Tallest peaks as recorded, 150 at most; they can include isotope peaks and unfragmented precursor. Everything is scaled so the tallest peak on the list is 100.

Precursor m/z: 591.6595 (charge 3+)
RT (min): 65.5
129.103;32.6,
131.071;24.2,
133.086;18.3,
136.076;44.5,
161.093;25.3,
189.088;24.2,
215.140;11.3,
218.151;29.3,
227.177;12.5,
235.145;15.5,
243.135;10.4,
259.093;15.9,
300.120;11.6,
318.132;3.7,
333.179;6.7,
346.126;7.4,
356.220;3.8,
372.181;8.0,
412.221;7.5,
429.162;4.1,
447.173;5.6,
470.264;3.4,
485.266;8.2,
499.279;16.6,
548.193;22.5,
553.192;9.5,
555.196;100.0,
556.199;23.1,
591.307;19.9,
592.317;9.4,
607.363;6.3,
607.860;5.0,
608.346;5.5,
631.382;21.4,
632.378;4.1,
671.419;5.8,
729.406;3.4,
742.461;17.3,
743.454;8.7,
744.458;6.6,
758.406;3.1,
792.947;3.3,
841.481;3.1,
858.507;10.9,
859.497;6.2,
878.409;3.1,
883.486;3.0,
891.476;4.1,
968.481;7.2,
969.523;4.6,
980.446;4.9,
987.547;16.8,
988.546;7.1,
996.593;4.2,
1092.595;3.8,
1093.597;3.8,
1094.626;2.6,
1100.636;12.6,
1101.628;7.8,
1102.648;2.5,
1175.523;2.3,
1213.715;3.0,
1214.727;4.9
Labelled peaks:
218.151 → y2 +AK
333.179 → y3 +D
631.382 → y6 +GKI
858.507 → y8 +NI
987.547 → y9 +E
1100.636 → y10 +L
1213.715 → y11 +L
607.363 → y11^2
792.947 → y14^2 +EEI
189.088 → b2 +TS
318.132 → b3 +E
447.173 → b4 +E
129.103 → y1-18
841.481 → y8-17
300.120 → b3-18
429.162 → b4-18
161.093 → a2
346.126 → internal SEE
356.220 → internal EIL
372.181 → internal EEI
470.264 → internal LLEN
485.266 → internal EEIL
607.860 → y11^2 isotope
988.546 → y9 isotope
Candidate sequences: {"TSEEILLENIGKIDAK": "99%"}
Mods: none | Intensity explained: 35% | Cleavages seen: 10 of 15 | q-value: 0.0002 | Organism: Plasmodium falciparum | Precursor neutral mass: 1771.957 Da

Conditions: The origin of the sample is Plasmodium falciparum 3D7. Conditions of this sample: strain: 3D7. Digestion of the proteins employed trypsin. Instrument: Q Exactive HF-X, HCD.